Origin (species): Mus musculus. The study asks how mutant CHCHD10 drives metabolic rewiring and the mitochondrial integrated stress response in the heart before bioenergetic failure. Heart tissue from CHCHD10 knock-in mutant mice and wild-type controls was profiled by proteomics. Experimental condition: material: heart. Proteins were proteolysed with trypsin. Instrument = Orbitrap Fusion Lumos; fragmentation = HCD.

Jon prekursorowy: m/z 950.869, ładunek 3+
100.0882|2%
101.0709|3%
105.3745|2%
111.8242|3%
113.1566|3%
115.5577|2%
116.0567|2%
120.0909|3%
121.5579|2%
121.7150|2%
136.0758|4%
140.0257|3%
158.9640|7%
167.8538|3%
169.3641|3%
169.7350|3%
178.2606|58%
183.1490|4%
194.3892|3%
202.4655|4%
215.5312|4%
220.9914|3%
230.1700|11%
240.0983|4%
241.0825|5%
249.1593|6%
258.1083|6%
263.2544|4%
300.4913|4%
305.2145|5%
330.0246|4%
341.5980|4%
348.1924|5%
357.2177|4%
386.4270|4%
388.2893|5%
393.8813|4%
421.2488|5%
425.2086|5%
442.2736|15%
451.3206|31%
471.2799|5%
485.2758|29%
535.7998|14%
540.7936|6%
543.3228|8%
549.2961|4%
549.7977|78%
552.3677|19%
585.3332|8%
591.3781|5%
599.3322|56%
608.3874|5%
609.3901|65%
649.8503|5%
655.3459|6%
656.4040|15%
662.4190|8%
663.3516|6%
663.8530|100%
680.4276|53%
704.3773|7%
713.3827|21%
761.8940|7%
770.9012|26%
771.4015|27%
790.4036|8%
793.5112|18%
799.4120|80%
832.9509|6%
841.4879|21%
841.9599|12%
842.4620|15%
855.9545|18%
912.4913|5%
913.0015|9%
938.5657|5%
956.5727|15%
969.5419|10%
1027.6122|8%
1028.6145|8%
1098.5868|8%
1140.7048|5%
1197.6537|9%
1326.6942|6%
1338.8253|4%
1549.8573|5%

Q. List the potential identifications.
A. (+304.21)-HTLGQQEVEVDGLIAYIAGTK(+304.21) [firm]

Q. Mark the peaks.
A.
663.8530 b9²⁺
799.4120 b12²⁺
549.7977 b7²⁺
609.3901 y3
599.3322 b8²⁺
680.4276 y4
451.3206 y1
485.2758 b6²⁺
771.4015 b11²⁺ isotope
770.9012 b11²⁺
713.3827 b10²⁺
841.4879 b5
552.3677 y2
793.5112 y5
855.9545 b13²⁺
442.2736 b1
656.4040 b3
956.5727 y6
969.5419 b6
1197.6537 b8
543.3228 b2
662.4190 y4-H2O
790.4036 b12-H2O²⁺
1028.6145 y7 isotope
1027.6122 y7
1098.5868 b7
704.3773 b10-H2O²⁺
761.8940 b11-H2O²⁺
1326.6942 b9
540.7936 b7-H2O²⁺
655.3459 b9-NH3²⁺
258.1083 QE internal
421.2488 b5²⁺
591.3781 y3-H2O
912.4913 b14²⁺
348.1924 IAY internal
305.2145 cleaved tag
1140.7048 y8
938.5657 y6-H2O
240.0983 QE-H2O internal
136.0758 Imm-Y
357.2177 b4²⁺
101.0709 Imm-Q